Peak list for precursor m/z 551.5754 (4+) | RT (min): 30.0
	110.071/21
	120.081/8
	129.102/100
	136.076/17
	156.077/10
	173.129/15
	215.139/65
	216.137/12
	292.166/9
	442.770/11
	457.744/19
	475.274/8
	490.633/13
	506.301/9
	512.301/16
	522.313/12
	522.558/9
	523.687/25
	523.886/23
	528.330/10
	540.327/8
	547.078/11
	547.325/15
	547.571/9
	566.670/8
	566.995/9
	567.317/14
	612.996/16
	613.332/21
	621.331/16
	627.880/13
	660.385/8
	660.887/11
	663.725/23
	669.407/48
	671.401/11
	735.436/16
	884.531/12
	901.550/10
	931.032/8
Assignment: VRKVADSKKLESKLDYKPV, probability 99%
Elemental formula: C99H171N27O29; Theoretical neutral mass: 2202.2736 Da; Error: -0.5 ppm; Intensity explained: 54%; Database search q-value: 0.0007; Protein match: 26S proteasome regulatory subunit 10B (PSMC6, P62333); Position in protein: 371-389; Observed mass: 2202.272 Da
Labelled peaks: y2 = 215.139, y4 = 506.301, y5 = 621.331, y8++ = 475.274, y11++ = 660.385, y13+++ = 512.301, b6 = 669.407, b8 = 884.531, b8++ = 442.770, b11++ = 627.880, b12++ = 671.401, b13++ = 735.436, b13+++ = 490.633, b14+++ = 528.330, b15+++ = 566.670, b16++ = 931.032, b17+++ = 663.725, parent-H2O++++ = 547.078, parent-NH3++++ = 547.325, int. SK = 216.137, int. YK = 292.166, imm(Y) = 136.076, parent-NH3++++ isotope = 547.571, y11++ isotope = 660.887

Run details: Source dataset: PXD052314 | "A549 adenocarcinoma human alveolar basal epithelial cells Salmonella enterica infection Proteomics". Organisms in this study: Escherichia coli and Homo sapiens. The peptides were measured without protease digestion. The spectra come from Orbitrap Exploris 480, and fragmentation was by HCD.